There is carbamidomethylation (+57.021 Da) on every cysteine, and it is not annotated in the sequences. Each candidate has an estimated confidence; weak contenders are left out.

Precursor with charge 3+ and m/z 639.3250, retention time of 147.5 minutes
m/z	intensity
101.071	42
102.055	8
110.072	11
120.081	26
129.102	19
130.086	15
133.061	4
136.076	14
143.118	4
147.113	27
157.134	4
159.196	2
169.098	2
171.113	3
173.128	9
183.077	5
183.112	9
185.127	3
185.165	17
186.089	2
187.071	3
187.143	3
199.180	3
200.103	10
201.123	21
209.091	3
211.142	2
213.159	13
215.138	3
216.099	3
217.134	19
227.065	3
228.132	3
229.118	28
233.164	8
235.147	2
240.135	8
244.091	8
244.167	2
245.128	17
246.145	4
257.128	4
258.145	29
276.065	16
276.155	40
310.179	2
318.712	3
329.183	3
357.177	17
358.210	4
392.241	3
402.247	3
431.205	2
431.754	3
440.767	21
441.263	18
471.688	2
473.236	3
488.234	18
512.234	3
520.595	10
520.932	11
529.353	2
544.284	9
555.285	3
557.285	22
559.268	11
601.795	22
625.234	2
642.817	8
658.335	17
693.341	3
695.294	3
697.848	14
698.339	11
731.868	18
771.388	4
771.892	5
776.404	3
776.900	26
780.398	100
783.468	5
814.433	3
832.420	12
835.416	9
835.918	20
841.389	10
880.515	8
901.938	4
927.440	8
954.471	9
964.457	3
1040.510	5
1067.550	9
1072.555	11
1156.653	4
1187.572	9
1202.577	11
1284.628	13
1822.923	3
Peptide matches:
1. LDQPFIDCIRVAPDEK	99%
PTMs: only the fixed ones | Precursor error: +1.2 ppm | Organism: Homo sapiens | Observed mass: 1914.953 Da | Stretches of unproven order: F5-I6, C8-I9, P13-D14
Annotated peaks: Imm-Q (101.071), Imm-E (102.055), Imm-F (120.081), y1-H2O (129.102), y1-NH3 (130.086), int(VA-CO) (143.118), y1 (147.113), int(AP) (169.098), int(VA) (171.113), a2 (201.123), int(DQ-CO) (216.099), int(PF-CO) (217.134), b2 (229.118), int(DQ) (244.091), int(PF) (245.128), y2-H2O (258.145), int(DC) (276.065), y2 (276.155), a3 (329.183), b3 (357.177), int(PFI) (358.210), int(PFID) (473.236), y4 (488.234), y9 2+ (544.284), y5 (559.268), y10 2+ (601.795), y6 (658.335), y12 2+ (731.868), y13-H2O 2+ (771.388), y13-NH3 2+ (771.892), y13 2+ (780.398), y7 (814.433), y14-H2O 2+ (835.416), y14-NH3 2+ (835.918), y15 2+ (901.938), y10 (1202.577)

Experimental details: Biological source: Homo sapiens. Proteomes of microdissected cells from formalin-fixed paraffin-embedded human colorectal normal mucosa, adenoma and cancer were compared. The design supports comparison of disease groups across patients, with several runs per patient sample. The protein sample was treated with trypsin for digestion. Ions fragmented via HCD.